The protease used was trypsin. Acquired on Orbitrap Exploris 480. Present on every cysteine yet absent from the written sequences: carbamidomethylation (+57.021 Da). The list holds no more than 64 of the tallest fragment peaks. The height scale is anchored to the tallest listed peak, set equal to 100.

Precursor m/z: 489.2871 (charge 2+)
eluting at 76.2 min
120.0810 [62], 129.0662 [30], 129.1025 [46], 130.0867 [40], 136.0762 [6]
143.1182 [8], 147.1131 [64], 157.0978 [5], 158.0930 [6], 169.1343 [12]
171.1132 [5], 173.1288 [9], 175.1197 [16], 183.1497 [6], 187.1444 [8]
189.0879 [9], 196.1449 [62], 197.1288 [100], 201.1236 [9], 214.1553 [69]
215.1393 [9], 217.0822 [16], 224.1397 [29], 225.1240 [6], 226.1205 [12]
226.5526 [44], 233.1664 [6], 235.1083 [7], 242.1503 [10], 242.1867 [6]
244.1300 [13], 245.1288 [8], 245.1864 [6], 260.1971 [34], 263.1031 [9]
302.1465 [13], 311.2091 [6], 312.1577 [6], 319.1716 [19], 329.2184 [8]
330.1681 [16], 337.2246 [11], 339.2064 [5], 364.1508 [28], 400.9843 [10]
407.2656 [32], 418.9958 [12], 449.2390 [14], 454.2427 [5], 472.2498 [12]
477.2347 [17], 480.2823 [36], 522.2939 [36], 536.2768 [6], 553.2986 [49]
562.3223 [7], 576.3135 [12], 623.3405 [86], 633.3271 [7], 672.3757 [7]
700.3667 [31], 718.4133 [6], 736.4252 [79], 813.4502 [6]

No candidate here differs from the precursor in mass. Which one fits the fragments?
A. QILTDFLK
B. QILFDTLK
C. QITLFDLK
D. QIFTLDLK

A = QILTDFLK. Matching the b and y ions to the spectrum gives 7 for A, 5 for B, 5 for C and 4 for D.

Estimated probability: 99%
What each peak is:
* 147.1131 = y1
* 260.1971 = y2
* 407.2656 = y3
* 522.2939 = y4
* 623.3405 = y5
* 736.4252 = y6
* 242.1503 = b2
* 129.1025 = y1-H2O
* 130.0867 = y1-NH3
* 242.1867 = y2-H2O
* 718.4133 = y6-H2O
* 224.1397 = b2-H2O
* 225.1240 = b2-NH3
* 337.2246 = b3-H2O
* 553.2986 = b5-H2O
* 700.3667 = b6-H2O
* 813.4502 = b7-H2O
* 214.1553 = a2
* 480.2823 = precursor-H2O²⁺
* 187.1444 = int. LT-CO
* 189.0879 = int. TD-CO
* 197.1288 = int. LT-H2O
* 215.1393 = int. LT
* 217.0822 = int. TD
* 235.1083 = int. DF-CO
* 263.1031 = int. DF
* 312.1577 = int. LTD-H2O
* 330.1681 = int. LTD
* 364.1508 = int. TDF
* 477.2347 = int. LTDF
* 120.0810 = immonium F